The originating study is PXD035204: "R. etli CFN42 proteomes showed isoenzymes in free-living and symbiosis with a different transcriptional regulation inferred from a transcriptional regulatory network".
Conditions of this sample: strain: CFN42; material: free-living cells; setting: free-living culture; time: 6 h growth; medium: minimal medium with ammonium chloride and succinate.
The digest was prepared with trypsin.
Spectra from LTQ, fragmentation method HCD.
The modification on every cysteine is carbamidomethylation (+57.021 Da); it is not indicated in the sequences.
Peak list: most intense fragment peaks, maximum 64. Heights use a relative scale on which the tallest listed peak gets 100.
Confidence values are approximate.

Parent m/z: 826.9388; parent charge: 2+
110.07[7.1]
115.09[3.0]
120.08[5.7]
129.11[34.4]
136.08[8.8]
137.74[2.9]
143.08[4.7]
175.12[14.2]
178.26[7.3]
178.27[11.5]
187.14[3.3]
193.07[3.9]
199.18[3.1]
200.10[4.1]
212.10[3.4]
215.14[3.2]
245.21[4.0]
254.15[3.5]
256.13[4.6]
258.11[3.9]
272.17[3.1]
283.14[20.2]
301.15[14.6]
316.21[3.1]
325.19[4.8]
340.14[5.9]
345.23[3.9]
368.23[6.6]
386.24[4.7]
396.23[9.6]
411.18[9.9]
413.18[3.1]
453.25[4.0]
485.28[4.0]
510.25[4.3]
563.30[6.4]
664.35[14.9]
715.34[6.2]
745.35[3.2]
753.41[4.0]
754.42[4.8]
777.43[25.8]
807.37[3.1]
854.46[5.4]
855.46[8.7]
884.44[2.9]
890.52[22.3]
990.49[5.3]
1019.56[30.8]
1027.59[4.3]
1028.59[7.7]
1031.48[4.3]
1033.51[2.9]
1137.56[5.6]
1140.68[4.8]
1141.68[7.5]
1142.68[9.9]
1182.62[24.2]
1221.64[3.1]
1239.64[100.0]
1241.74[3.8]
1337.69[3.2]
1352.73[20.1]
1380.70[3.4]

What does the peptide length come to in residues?
Residue count: 16.

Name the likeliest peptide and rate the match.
{"AAGTIGYEILTSMGLR": "99%"}

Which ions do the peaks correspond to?
115.09 -> a2, 136.08 -> Imm-Y, 143.08 -> b2, 175.12 -> y1, 187.14 -> internal TI-28, 200.10 -> b3, 215.14 -> internal TI, 283.14 -> b4-18, 301.15 -> b4, 345.23 -> y3, 396.23 -> b5-18, 453.25 -> b6-18, 563.30 -> y5, 664.35 -> y6, 745.35 -> b8-18, 777.43 -> y7, 890.52 -> y8, 1019.56 -> y9, 1182.62 -> y10, 1221.64 -> y11-18, 1239.64 -> y11, 1352.73 -> y12

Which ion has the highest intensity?
What appears at m/z 1239.64 is y11, namely the last 11 residues (GYEILTSMGLR), charge 1+.

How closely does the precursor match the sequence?
We calculate m/z 826.9374, so the error is +1.6 ppm.

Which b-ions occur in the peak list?
b2, b3 and b4.